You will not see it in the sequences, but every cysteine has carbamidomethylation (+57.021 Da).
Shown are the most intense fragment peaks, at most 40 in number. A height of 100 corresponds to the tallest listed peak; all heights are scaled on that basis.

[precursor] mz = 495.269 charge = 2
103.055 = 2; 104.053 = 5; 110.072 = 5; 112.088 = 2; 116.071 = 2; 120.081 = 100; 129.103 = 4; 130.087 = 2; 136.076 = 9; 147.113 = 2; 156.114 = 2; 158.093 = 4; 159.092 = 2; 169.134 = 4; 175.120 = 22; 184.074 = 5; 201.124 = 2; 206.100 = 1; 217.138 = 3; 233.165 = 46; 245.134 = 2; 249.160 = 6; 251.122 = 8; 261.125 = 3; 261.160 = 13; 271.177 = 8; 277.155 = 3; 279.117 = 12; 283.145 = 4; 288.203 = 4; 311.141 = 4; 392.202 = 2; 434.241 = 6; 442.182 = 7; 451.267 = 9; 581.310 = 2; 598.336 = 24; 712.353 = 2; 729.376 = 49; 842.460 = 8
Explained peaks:
* 175.120 = y(1)
* 288.203 = y(2)
* 451.267 = y(3)
* 598.336 = y(4)
* 729.376 = y(5)
* 842.460 = y(6)
* 261.160 = b(2)
* 392.202 = b(3)
* 158.093 = y(1)-NH3
* 271.177 = y(2)-NH3
* 434.241 = y(3)-NH3
* 581.310 = y(4)-NH3
* 712.353 = y(5)-NH3
* 233.165 = a(2)
* 217.138 = int(LM-CO)
* 245.134 = int(LM)
* 249.160 = int(YI-CO)
* 251.122 = int(MF-CO)
* 277.155 = int(YI)
* 279.117 = int(MF)
* 283.145 = int(FY-CO)
* 311.141 = int(FY)
* 442.182 = int(MFY)
* 104.053 = imm(M)
* 112.088 = imm(R-NH3)
* 120.081 = imm(F)
* 136.076 = imm(Y)
Suggested sequence: FLMFYIR
Certainty: 0.99
Formula: C50H72N10O9S
Theoretical neutral mass: 988.5204 Da
From protein: Nitrite reductase [NAD(P)H] (nit-6, P38681)
Organism: Neurospora crassa
Precursor neutral mass: 988.523 Da

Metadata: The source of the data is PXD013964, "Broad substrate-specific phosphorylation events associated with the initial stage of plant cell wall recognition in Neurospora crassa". The origin of the sample is Neurospora crassa. The sample: strain: FGSC 2489; genotype: wild type; medium: Vogel's salts, pre-grown on 2% sucrose; treatment: cellobiose; dose: 0.5%; time: 2 minute. Cleaved with trypsin. MS/MS acquired on Q Exactive.